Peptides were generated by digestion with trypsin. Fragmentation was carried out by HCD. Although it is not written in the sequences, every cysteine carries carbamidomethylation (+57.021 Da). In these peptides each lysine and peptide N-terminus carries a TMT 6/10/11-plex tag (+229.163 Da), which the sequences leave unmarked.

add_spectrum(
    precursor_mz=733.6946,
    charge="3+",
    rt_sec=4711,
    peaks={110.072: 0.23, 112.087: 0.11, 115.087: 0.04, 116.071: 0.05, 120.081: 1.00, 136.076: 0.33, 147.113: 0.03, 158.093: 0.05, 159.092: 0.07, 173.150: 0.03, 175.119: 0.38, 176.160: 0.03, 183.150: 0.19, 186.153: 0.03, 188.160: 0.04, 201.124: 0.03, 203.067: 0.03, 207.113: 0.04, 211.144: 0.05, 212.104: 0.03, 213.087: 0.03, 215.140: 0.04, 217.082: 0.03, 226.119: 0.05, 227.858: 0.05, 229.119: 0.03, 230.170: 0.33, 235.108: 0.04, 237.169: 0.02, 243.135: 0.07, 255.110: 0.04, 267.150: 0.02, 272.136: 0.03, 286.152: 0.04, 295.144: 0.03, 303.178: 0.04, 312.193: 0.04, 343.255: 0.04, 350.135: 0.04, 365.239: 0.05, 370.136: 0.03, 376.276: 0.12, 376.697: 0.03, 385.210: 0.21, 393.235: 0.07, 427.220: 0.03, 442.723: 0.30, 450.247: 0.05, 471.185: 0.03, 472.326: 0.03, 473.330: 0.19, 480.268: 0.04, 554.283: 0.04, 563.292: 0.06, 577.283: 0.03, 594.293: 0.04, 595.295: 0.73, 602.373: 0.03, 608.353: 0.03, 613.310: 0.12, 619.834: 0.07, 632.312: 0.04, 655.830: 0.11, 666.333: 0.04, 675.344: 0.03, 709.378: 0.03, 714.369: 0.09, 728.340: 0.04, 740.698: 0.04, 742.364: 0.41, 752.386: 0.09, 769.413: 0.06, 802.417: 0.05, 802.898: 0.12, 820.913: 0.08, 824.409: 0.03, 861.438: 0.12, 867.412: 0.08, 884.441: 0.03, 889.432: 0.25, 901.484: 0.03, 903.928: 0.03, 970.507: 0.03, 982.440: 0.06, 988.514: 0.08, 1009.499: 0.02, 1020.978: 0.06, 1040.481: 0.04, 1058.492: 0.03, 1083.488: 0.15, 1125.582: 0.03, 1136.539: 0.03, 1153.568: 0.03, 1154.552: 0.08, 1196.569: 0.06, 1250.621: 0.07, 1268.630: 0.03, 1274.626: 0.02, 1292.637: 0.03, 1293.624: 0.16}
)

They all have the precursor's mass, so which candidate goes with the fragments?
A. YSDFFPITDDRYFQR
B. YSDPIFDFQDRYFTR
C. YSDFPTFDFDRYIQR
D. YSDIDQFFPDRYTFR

A

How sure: high, 99%
Matched peaks: 112.09 is Imm-R-NH3; 120.08 is Imm-F; 136.08 is Imm-Y; 158.09 is y1-NH3; 175.12 is y1; 183.15 is internal PI-CO; 203.07 is internal SD; 211.14 is internal PI; 215.14 is internal IT; 217.08 is internal TD; 230.17 is cleaved tag; 267.15 is internal FF-CO; 272.14 is internal DR; 286.15 is y2-NH3; 295.14 is internal FF; 303.18 is y2; 312.19 is internal PIT; 350.14 is internal SDF; 365.24 is a1; 376.70 is y5-NH3^2; 385.21 is y5^2; 393.24 is b1; 427.22 is internal PITD; 442.72 is y6^2; 450.25 is y3; 480.27 is b2; 577.28 is b3-H2O; 595.30 is b3; 613.31 is y4; 655.83 is y10^2; 714.37 is a4; 742.36 is b4; 752.39 is y5-NH3; 769.41 is y5; 802.90 is y12^2; 861.44 is a5; 867.41 is y6-NH3; 884.44 is y6; 889.43 is b5; 903.93 is y14^2; 982.44 is y7-NH3; 1083.49 is y8-NH3; 1196.57 is y9-NH3; 1292.64 is y10-H2O; 1293.62 is y10-NH3